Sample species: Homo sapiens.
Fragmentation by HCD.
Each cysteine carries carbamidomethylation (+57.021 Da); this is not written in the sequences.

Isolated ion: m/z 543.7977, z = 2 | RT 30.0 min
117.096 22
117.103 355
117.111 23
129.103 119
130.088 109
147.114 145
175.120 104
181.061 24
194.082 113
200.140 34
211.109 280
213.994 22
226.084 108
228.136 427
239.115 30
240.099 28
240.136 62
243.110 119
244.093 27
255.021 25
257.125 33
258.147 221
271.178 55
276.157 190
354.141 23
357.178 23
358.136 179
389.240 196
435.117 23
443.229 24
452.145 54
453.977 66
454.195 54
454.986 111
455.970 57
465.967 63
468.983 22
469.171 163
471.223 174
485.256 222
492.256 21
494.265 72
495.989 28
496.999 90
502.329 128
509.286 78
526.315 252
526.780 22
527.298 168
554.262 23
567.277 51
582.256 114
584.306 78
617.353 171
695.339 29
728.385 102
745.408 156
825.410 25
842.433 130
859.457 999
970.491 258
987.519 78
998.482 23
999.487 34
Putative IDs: {"VQNQDLIEK": 0.99}
PTMs: none
Molecular formula: C46H79N13O17
Calculated monoisotopic mass: 1085.5717 Da
Explained intensity: 63%
Measured neutral mass: 1085.581 Da
Residues whose order the peaks leave open: none
Identified fragments: y1 at 147.114 | y2 at 276.157 | y3 at 389.240 | y4 at 502.329 | y5 at 617.353 | y6 at 745.408 | y7 at 859.457 | y8 at 987.519 | y8^2 at 494.265 | b2 at 228.136 | y1-H2O at 129.103 | y1-NH3 at 130.088 | y2-H2O at 258.147 | y6-NH3 at 728.385 | y7-NH3 at 842.433 | y8-NH3 at 970.491 | y8-H2O^2 at 485.256 | b2-NH3 at 211.109 | a2 at 200.140 | internal QN at 243.110 | internal QD at 244.093 | internal QDL at 357.178 | internal NQD at 358.136 | internal NQDL at 471.223